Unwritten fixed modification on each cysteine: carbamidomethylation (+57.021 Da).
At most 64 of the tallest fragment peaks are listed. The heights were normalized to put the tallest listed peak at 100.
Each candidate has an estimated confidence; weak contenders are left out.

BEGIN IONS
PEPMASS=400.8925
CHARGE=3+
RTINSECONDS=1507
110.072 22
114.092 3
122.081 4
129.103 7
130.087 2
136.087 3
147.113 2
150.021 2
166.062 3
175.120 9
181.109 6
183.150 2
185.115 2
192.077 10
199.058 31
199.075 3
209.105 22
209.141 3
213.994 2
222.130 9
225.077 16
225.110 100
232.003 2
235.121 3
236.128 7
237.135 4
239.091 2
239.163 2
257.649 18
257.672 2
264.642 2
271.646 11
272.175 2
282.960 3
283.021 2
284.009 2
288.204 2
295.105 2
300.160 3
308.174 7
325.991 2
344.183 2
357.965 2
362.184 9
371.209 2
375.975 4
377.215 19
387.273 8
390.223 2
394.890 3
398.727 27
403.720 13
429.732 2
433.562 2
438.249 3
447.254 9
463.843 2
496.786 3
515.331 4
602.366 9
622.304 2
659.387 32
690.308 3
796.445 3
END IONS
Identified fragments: y1 at 175.120, y2 at 288.204, y3 at 387.273, y4 at 515.331, y5 at 602.366, y6 at 659.387, y7 at 796.445, y7^2 at 398.727, y8^2 at 447.254, y9^2 at 496.786, y10^3 at 377.215, b2 at 209.105, b3 at 308.174, b5^2 at 271.646, b6^2 at 300.160, y8-H2O^2 at 438.249, a2 at 181.109, precursor-H2O^3 at 394.890, imm H at 110.072
Leading candidate: AHVPHGSQVIR - 99%
PTMs: none
Molecular formula: C52H85N19O14
Theoretical neutral mass: 1199.6523 Da
Precursor error: +2.8 ppm
Backbone bonds with an ion: 10 of 10
Organism: Homo sapiens
Measured neutral mass: 1199.656 Da

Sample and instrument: Biological source: Homo sapiens. Peptides were fragmented with HCD.